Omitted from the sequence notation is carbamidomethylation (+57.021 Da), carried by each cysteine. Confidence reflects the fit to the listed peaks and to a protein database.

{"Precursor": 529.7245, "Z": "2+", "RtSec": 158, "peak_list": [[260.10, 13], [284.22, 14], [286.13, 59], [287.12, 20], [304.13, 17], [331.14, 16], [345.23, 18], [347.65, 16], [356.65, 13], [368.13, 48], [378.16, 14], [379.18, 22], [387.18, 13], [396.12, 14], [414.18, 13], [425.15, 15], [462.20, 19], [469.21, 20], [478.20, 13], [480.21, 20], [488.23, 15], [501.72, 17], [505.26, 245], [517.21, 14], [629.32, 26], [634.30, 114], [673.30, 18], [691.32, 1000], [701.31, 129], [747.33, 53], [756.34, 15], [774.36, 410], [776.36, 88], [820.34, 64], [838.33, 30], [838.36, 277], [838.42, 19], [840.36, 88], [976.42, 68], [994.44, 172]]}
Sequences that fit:
#1 GYM(ox)GECGIR | 0.99
Modified residues: oxidation on M3
Chemical formula: C42H67N13O15S2
Bonds covered: 5 of 8
Peak assignments: 345.23 -> y3, 505.26 -> y4, 634.30 -> y5, 691.32 -> y6, 838.36 -> y7, 368.13 -> b3, 425.15 -> b4, 488.23 -> y4-NH3, 673.30 -> y6-H2O, 774.36 -> y7-CH4SO, 820.34 -> y7-H2O, 304.13 -> b3-CH4SO

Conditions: Digestion: trypsin. The instrument was timsTOF Pro.